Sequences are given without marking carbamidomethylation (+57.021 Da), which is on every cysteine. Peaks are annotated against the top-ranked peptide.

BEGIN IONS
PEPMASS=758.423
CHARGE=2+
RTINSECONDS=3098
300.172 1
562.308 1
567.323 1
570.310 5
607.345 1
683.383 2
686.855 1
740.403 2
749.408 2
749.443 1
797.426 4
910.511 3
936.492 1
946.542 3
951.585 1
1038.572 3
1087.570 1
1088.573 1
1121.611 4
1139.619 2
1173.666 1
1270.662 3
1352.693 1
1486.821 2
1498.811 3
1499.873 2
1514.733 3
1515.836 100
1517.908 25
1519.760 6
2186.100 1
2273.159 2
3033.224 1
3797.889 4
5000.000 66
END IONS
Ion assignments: 946.54: y9, 683.38: b6, 740.40: b7 +G, 797.43: b8 +G, 910.51: b9 +L, 1038.57: b10 +Q, 1139.62: b11 +T, 1270.66: b12 +M, 1121.61: b11-H2O, 1352.69: b13-NH3, 749.41: precursor-H2O 2+, 1515.84: precursor
Ranked matches: {"RNIADLGGLQTMVK": 0.90}
Mods: none
Elemental formula: C64H114N20O20S
Calculated monoisotopic mass: 1514.8239 Da
Intensity explained: 49%
Backbone bonds with an ion: 8 of 13
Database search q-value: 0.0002
Neutral mass: 1514.831 Da
Order not shown by the fragments: R1-D5, V13-K14

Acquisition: Taxon: Adineta vaga. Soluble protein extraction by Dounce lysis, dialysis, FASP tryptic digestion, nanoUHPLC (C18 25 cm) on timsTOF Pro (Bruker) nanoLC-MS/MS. Recorded for this sample: material: whole animal soluble protein extract. Digestion: trypsin. Source instrument: timsTOF Pro.